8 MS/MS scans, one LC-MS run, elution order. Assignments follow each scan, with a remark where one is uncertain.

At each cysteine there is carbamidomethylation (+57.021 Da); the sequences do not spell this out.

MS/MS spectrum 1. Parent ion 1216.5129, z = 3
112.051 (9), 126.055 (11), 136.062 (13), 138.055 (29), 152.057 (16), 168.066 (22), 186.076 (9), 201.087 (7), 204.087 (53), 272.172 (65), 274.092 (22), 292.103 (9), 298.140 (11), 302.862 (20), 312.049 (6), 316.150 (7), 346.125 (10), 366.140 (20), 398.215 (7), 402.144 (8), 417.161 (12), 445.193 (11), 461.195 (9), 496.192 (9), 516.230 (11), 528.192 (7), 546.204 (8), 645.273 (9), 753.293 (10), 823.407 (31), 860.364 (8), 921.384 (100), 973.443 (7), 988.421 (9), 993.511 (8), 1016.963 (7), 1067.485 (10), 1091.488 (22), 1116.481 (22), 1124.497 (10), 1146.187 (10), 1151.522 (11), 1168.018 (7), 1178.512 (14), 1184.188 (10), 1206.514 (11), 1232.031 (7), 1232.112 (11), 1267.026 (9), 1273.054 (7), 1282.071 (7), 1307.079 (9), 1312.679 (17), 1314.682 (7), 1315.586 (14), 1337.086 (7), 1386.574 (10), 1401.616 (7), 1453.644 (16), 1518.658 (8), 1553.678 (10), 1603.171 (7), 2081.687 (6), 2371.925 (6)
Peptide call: VSEEAESQQQWDTS[Phospho]KGEQVSQN[Deamidated]GLPAEQGS[Phospho]PR
Confidence in the match: probable, 90%
PTMs: phosphorylation on S14, deamidation on N22 and phosphorylation on S30 | Precursor mass error: +1.9 ppm
Fragment annotation:
112.051 9 none
126.055 11 none
136.062 13 none
138.055 29 none
152.057 16 none
168.066 22 none
186.076 9 none
201.087 7 internal EA
204.087 53 none
272.172 65 y2
274.092 22 none
292.103 9 none
298.140 11 b3-18
302.862 20 none
312.049 6 none
316.150 7 b3
346.125 10 internal SEE
366.140 20 none
398.215 7 y4-98
402.144 8 none
417.161 12 internal SEEA
445.193 11 b4
461.195 9 y8^2+
496.192 9 y4
516.230 11 b5
528.192 7 none
546.204 8 none
645.273 9 b6
753.293 10 y6
823.407 31 y8-98
860.364 8 b8
921.384 100 y8
973.443 7 y18-17^2+
988.421 9 b9
993.511 8 y10-98
1016.963 7 none
1067.485 10 none
1091.488 22 y10
1116.481 22 b10
1124.497 10 y21-98^2+
1146.187 10 none
1151.522 11 none
1168.018 7 none
1178.512 14 none
1184.188 10 none
1206.514 11 y11
1232.031 7 none
1232.112 11 none
1267.026 9 none
1273.054 7 none
1282.071 7 none
1307.079 9 none
1312.679 17 none
1314.682 7 none
1315.586 14 none
1337.086 7 none
1386.574 10 none
1401.616 7 none
1453.644 16 none
1518.658 8 none
1553.678 10 none
1603.171 7 none
2081.687 6 none
2371.925 6 none

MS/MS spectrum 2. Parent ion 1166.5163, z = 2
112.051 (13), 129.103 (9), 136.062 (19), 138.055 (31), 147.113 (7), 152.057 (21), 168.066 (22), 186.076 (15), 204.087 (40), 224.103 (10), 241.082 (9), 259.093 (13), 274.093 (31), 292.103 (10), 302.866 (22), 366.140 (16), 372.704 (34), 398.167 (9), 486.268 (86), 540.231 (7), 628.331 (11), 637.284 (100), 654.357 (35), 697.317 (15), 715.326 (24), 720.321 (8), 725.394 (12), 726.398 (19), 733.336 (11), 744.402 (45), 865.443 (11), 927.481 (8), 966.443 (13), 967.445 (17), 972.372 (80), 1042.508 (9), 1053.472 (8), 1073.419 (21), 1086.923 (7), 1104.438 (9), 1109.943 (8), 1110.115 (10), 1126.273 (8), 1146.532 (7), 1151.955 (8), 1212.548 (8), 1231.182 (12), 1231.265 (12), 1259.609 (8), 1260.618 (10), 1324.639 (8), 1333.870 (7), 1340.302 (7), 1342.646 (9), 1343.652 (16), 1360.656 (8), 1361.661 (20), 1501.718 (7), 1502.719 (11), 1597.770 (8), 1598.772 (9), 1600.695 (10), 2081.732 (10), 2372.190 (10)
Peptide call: SGTSTPTTPGSTAITPGT[Phospho]PPSYSS
Confidence in the match: probable, 90%
PTMs: phosphorylation on T18 | Precursor mass error: +1.1 ppm | Termini: one end was not made by the enzyme
Fragment annotation:
112.051 13 none
129.103 9 none
136.062 19 none
138.055 31 none
147.113 7 none
152.057 21 none
168.066 22 none
186.076 15 none
204.087 40 none
224.103 10 none
241.082 9 none
259.093 13 none
274.093 31 none
292.103 10 none
302.866 22 none
366.140 16 none
372.704 34 none
398.167 9 none
486.268 86 none
540.231 7 y5
628.331 11 none
637.284 100 y6
654.357 35 none
697.317 15 none
715.326 24 b8-18
720.321 8 y7-98
725.394 12 none
726.398 19 none
733.336 11 b8
744.402 45 none
865.443 11 none
927.481 8 none
966.443 13 none
967.445 17 none
972.372 80 y9
1042.508 9 none
1053.472 8 none
1073.419 21 y10
1086.923 7 none
1104.438 9 none
1109.943 8 none
1110.115 10 none
1126.273 8 none
1146.532 7 b13
1151.955 8 none
1212.548 8 none
1231.182 12 none
1231.265 12 none
1259.609 8 b14
1260.618 10 y13-98
1324.639 8 none
1333.870 7 none
1340.302 7 none
1342.646 9 b15-18
1343.652 16 none
1360.656 8 b15
1361.661 20 none
1501.718 7 y16-98
1502.719 11 y16-98 iso1
1597.770 8 b18-98
1598.772 9 b18-98 iso1
1600.695 10 none
2081.732 10 none
2372.190 10 none

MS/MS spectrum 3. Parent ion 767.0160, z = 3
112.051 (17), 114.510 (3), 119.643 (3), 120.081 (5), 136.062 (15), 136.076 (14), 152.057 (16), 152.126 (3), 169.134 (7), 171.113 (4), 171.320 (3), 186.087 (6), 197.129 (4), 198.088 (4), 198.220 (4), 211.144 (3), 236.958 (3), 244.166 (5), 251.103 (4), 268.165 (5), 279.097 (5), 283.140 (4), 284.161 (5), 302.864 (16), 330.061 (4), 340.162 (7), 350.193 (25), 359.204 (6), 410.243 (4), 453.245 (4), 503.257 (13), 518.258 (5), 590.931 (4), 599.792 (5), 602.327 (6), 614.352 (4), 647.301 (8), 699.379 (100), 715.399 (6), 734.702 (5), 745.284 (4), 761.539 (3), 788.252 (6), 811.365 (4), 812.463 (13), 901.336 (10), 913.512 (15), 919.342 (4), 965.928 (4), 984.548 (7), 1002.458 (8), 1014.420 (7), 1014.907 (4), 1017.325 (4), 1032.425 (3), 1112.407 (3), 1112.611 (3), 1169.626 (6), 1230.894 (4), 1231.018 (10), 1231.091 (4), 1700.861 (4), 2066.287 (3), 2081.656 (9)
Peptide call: S[Phospho]SSCGDTELLGQATLPVGSPSR
Confidence in the match: outside chance, 30%
Lower-ranked matches: SS[Phospho]SCGDTELLGQATLPVGSPSR (outside chance, 20%); SSS[Phospho]CGDTELLGQATLPVGSPSR (outside chance, 20%); SSSCGDT[Phospho]ELLGQATLPVGSPSR (outside chance, 20%)
Fragment annotation, taking the likeliest candidate:
112.051 17 none
114.510 3 none
119.643 3 none
120.081 5 none
136.062 15 none
136.076 14 none
152.057 16 none
152.126 3 none
169.134 7 internal PV-28
171.113 4 internal LG
171.320 3 none
186.087 6 internal GQ
197.129 4 internal PV
198.088 4 none
198.220 4 none
211.144 3 internal LP
236.958 3 none
244.166 5 none
251.103 4 none
268.165 5 none
279.097 5 none
283.140 4 none
284.161 5 none
302.864 16 none
330.061 4 none
340.162 7 none
350.193 25 y7^2+
359.204 6 y3
410.243 4 none
453.245 4 none
503.257 13 y5
518.258 5 none
590.931 4 none
599.792 5 none
602.327 6 y6
614.352 4 none
647.301 8 none
699.379 100 y7
715.399 6 none
734.702 5 none
745.284 4 none
761.539 3 none
788.252 6 none
811.365 4 none
812.463 13 y8
901.336 10 none
913.512 15 y9
919.342 4 b9-98
965.928 4 none
984.548 7 y10
1002.458 8 none
1014.420 7 none
1014.907 4 none
1017.325 4 b9
1032.425 3 b10-98
1112.407 3 b10-18
1112.611 3 y11
1169.626 6 y12
1230.894 4 none
1231.018 10 none
1231.091 4 none
1700.861 4 none
2066.287 3 none
2081.656 9 none

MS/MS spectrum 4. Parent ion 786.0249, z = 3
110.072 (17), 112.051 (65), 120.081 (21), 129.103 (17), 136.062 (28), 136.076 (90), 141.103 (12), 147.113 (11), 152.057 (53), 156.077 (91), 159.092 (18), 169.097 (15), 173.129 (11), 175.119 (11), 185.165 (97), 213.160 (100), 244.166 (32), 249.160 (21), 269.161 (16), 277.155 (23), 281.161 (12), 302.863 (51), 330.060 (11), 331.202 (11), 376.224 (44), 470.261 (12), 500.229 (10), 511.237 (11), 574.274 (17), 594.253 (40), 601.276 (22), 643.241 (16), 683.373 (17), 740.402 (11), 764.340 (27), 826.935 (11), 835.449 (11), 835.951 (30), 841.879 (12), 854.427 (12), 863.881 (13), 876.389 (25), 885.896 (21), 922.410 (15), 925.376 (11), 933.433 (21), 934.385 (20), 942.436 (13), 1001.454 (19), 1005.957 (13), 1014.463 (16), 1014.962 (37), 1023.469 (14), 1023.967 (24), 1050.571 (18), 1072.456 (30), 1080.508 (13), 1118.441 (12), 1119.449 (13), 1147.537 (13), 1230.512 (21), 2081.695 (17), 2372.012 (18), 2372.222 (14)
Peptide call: VLYLSAFTS[Phospho]KDEGTYTCALH
Confidence in the match: favoured, 70%
Lower-ranked matches: VLYLSAFT[Phospho]SKDEGTYTCALH (outside chance, 25%)
Fragment annotation, taking the likeliest candidate:
110.072 17 H immonium
112.051 65 none
120.081 21 F immonium
129.103 17 none
136.062 28 none
136.076 90 Y immonium
141.103 12 none
147.113 11 none
152.057 53 none
156.077 91 y1
159.092 18 none
169.097 15 none
173.129 11 none
175.119 11 none
185.165 97 a2
213.160 100 b2
244.166 32 none
249.160 21 internal LY-28
269.161 16 y2
277.155 23 internal LY
281.161 12 none
302.863 51 none
330.060 11 none
331.202 11 none
376.224 44 b3
470.261 12 none
500.229 10 y4
511.237 11 none
574.274 17 none
594.253 40 none
601.276 22 y5
643.241 16 none
683.373 17 none
740.402 11 none
764.340 27 y6
826.935 11 none
835.449 11 none
835.951 30 none
841.879 12 y15-98^2+
854.427 12 none
863.881 13 none
876.389 25 none
885.896 21 none
922.410 15 y8
925.376 11 y16-18^2+
933.433 21 none
934.385 20 y16^2+
942.436 13 none
1001.454 19 none
1005.957 13 none
1014.463 16 none
1014.962 37 none
1023.469 14 y18-98^2+
1023.967 24 y18-98^2+ iso1
1050.571 18 none
1072.456 30 y18^2+
1080.508 13 none
1118.441 12 none
1119.449 13 none
1147.537 13 none
1230.512 21 none
2081.695 17 none
2372.012 18 none
2372.222 14 none

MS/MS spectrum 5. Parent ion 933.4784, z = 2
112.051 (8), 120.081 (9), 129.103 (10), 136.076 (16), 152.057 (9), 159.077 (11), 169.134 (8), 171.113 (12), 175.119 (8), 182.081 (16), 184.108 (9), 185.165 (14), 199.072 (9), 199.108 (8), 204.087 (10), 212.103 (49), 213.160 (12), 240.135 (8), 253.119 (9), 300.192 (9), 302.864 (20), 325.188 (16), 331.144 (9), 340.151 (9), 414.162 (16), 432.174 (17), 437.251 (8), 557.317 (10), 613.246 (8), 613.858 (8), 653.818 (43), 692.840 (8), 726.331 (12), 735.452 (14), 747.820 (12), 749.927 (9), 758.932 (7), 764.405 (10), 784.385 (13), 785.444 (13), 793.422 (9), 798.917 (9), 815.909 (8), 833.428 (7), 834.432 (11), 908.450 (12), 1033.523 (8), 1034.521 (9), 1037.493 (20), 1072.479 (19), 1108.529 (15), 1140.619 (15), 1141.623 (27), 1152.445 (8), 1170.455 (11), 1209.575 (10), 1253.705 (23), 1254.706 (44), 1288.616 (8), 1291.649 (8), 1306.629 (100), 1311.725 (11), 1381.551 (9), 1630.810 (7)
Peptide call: VLSPLRS[Phospho]PPLIGSESAY
Confidence in the match: favoured, 80%
Lower-ranked matches: VLS[Phospho]PLRSPPLIGSESAY (outside chance, 15%)
Fragment annotation, taking the likeliest candidate:
112.051 8 none
120.081 9 none
129.103 10 none
136.076 16 Y immonium
152.057 9 none
159.077 11 none
169.134 8 none
171.113 12 none
175.119 8 none
182.081 16 y1
184.108 9 none
185.165 14 a2
199.072 9 none
199.108 8 none
204.087 10 none
212.103 49 none
213.160 12 b2
240.135 8 none
253.119 9 y2
300.192 9 b3
302.864 20 none
325.188 16 none
331.144 9 none
340.151 9 y3
414.162 16 none
432.174 17 none
437.251 8 none
557.317 10 none
613.246 8 y6
613.858 8 none
653.818 43 none
692.840 8 none
726.331 12 y7
735.452 14 b7-98
747.820 12 none
749.927 9 none
758.932 7 none
764.405 10 none
784.385 13 none
785.444 13 none
793.422 9 none
798.917 9 none
815.909 8 none
833.428 7 b7
834.432 11 b16-17^2+
908.450 12 none
1033.523 8 y10
1034.521 9 y10 iso1
1037.493 20 none
1072.479 19 none
1108.529 15 none
1140.619 15 b10
1141.623 27 none
1152.445 8 none
1170.455 11 none
1209.575 10 none
1253.705 23 b11
1254.706 44 none
1288.616 8 none
1291.649 8 none
1306.629 100 none
1311.725 11 none
1381.551 9 none
1630.810 7 none

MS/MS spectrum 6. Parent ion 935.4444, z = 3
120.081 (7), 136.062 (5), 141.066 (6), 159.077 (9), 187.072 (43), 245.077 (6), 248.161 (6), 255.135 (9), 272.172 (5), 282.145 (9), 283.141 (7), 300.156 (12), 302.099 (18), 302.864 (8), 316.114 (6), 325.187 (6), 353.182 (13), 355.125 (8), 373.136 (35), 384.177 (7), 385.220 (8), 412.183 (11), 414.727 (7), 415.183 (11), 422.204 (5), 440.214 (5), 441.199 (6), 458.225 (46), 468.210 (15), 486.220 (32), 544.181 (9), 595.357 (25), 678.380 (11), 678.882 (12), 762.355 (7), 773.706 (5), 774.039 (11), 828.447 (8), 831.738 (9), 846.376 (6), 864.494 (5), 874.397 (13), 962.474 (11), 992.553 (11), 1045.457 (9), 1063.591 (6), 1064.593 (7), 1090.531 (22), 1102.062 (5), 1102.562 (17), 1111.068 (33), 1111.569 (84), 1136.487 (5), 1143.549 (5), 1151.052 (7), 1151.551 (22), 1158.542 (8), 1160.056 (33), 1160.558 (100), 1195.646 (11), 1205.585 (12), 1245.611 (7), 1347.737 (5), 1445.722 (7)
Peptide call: ADEGLPANESFLN[Deamidated]GNLAGASLS[Phospho]PLHTK
Confidence in the match: favoured, 70%
Lower-ranked matches: ADEGLPAN[Deamidated]ESFLNGNLAGASLS[Phospho]PLHTK (outside chance, 15%)
Fragment annotation, taking the likeliest candidate:
120.081 7 F immonium
136.062 5 none
141.066 6 none
159.077 9 a2
187.072 43 b2
245.077 6 internal DE
248.161 6 y2
255.135 9 none
272.172 5 none
282.145 9 internal EGL-18
283.141 7 internal PAN
300.156 12 internal EGL
302.099 18 internal DEG
302.864 8 none
316.114 6 b3
325.187 6 none
353.182 13 none
355.125 8 b4-18
373.136 35 b4
384.177 7 none
385.220 8 y3
412.183 11 internal PANE
414.727 7 none
415.183 11 internal DEGL
422.204 5 none
440.214 5 none
441.199 6 none
458.225 46 a5
468.210 15 b5-18
486.220 32 b5
544.181 9 none
595.357 25 y5
678.380 11 none
678.882 12 none
762.355 7 y6
773.706 5 none
774.039 11 none
828.447 8 none
831.738 9 none
846.376 6 none
864.494 5 y8-98
874.397 13 none
962.474 11 y8
992.553 11 y10-98
1045.457 9 none
1063.591 6 y11-98
1064.593 7 y11-98 iso1
1090.531 22 y10
1102.062 5 none
1102.562 17 none
1111.068 33 y22-98^2+
1111.569 84 y22-98^2+ iso1
1136.487 5 none
1143.549 5 y11-18
1151.052 7 y22-18^2+
1151.551 22 y22-17^2+
1158.542 8 none
1160.056 33 y22^2+
1160.558 100 none
1195.646 11 none
1205.585 12 none
1245.611 7 none
1347.737 5 y14-98
1445.722 7 y14

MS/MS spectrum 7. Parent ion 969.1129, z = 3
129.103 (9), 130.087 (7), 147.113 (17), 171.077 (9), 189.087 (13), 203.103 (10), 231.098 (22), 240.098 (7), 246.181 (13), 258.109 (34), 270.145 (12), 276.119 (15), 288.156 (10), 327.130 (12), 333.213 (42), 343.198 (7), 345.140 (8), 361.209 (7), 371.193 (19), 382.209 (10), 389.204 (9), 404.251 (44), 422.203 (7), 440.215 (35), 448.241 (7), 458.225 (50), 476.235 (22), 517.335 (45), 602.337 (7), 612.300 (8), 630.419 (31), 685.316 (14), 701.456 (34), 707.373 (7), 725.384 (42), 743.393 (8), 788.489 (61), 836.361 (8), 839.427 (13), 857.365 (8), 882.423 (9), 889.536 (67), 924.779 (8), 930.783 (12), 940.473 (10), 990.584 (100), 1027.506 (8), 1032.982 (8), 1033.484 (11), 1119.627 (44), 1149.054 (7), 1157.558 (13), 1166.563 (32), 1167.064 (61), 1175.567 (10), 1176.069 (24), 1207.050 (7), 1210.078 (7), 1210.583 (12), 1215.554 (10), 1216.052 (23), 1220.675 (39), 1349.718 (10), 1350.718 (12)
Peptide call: TSSLSPGLNTS[Phospho]N[Deamidated]GDGSETETTSAILASVK
Confidence in the match: probable, 90%
PTMs: phosphorylation on S11 and deamidation on N12 | Precursor mass error: +1.5 ppm
Fragment annotation:
129.103 9 y1-18
130.087 7 y1-17
147.113 17 y1
171.077 9 b2-18
189.087 13 b2
203.103 10 internal TT
231.098 22 internal ET
240.098 7 none
246.181 13 y2
258.109 34 b3-18
270.145 12 internal SSL-18
276.119 15 b3
288.156 10 internal SSL
327.130 12 none
333.213 42 y3
343.198 7 none
345.140 8 none
361.209 7 a4
371.193 19 b4-18
382.209 10 internal PGLN
389.204 9 b4
404.251 44 y4
422.203 7 none
440.215 35 none
448.241 7 a5
458.225 50 b5-18
476.235 22 b5
517.335 45 y5
602.337 7 none
612.300 8 b7-18
630.419 31 y6
685.316 14 none
701.456 34 y7
707.373 7 none
725.384 42 b8-18
743.393 8 b8
788.489 61 y8
836.361 8 none
839.427 13 b9-18
857.365 8 none
882.423 9 none
889.536 67 y9
924.779 8 none
930.783 12 none
940.473 10 b10-18
990.584 100 y10
1027.506 8 b11-98
1032.982 8 y21-98^2+
1033.484 11 y21-98^2+ iso1
1119.627 44 y11
1149.054 7 none
1157.558 13 none
1166.563 32 y24-98^2+
1167.064 61 y24-98^2+ iso1
1175.567 10 none
1176.069 24 none
1207.050 7 none
1210.078 7 y25-98^2+
1210.583 12 y25-98^2+ iso1
1215.554 10 y24^2+
1216.052 23 y24^2+ iso1
1220.675 39 y12
1349.718 10 y13
1350.718 12 y13 iso1

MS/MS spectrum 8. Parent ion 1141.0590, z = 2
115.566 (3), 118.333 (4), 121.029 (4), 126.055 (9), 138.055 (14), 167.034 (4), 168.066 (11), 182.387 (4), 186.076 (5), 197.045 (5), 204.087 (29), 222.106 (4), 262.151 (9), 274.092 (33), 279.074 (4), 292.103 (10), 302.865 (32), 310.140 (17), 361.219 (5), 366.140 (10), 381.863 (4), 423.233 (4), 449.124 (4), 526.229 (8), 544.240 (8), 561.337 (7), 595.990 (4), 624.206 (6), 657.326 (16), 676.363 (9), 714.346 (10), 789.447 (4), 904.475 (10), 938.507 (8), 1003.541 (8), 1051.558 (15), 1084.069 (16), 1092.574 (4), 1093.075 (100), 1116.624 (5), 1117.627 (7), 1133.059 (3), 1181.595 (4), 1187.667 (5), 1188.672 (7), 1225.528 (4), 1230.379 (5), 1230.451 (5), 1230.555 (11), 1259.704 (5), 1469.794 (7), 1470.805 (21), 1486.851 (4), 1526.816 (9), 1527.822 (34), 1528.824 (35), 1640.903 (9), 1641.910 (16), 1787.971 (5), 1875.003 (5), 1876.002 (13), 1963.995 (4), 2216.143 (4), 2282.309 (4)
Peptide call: T[Phospho]PESFLGPNAALVDLDSLVSR
Confidence in the match: secure, 98%
PTMs: phosphorylation on T1 | Precursor mass error: -0.2 ppm
Fragment annotation:
115.566 3 none
118.333 4 none
121.029 4 none
126.055 9 none
138.055 14 none
167.034 4 none
168.066 11 none
182.387 4 none
186.076 5 none
197.045 5 none
204.087 29 none
222.106 4 none
262.151 9 y2
274.092 33 none
279.074 4 b2
292.103 10 none
302.865 32 none
310.140 17 b3-98
361.219 5 y3
366.140 10 none
381.863 4 none
423.233 4 none
449.124 4 none
526.229 8 none
544.240 8 b5-98
561.337 7 y5
595.990 4 none
624.206 6 b5-18
657.326 16 b6-98
676.363 9 y6
714.346 10 b7-98
789.447 4 y7
904.475 10 y8
938.507 8 none
1003.541 8 y9
1051.558 15 none
1084.069 16 none
1092.574 4 none
1093.075 100 none
1116.624 5 y10
1117.627 7 none
1133.059 3 none
1181.595 4 none
1187.667 5 y11
1188.672 7 none
1225.528 4 none
1230.379 5 none
1230.451 5 none
1230.555 11 none
1259.704 5 none
1469.794 7 y14
1470.805 21 none
1486.851 4 none
1526.816 9 y15
1527.822 34 none
1528.824 35 none
1640.903 9 none
1641.910 16 none
1787.971 5 none
1875.003 5 none
1876.002 13 none
1963.995 4 none
2216.143 4 none
2282.309 4 none

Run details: The sample analysed here came from Homo sapiens. Sample conditions: material: brain tissue, entorhinal cortex; clinical group: Alzheimer's disease (Braak stage III-IV); extract: Fe(III)-IMAC phosphopeptide enrichment. The proteins underwent trypsin digestion. Acquired on Q Exactive HF with HCD.